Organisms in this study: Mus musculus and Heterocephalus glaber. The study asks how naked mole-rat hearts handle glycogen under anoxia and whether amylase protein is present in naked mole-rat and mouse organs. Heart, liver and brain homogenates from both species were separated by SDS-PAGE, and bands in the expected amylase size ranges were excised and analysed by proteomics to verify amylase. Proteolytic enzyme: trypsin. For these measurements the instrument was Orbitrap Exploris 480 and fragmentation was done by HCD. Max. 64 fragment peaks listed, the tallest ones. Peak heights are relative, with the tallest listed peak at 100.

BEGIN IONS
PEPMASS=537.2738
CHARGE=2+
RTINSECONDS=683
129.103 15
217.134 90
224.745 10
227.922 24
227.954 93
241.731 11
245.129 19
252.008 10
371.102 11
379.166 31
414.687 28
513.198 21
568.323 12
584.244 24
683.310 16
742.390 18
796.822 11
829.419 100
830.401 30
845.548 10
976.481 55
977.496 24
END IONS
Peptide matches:
1) PFSSSHNAVK (99%)
Modified residues: none
Chemical formula: C47H72N14O15
Intensity explained: 55%
Bonds covered: 6 of 9
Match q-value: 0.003
Measured neutral mass: 1072.533 Da
Order not shown by the fragments: H6-N7, V9-K10
Explained peaks: [(129.103, "y1-H2O"), (217.134, "a2"), (245.129, "b2"), (379.166, "b7^2"), (414.687, "b8^2"), (568.323, "y5"), (742.390, "y7"), (829.419, "y8"), (976.481, "y9")]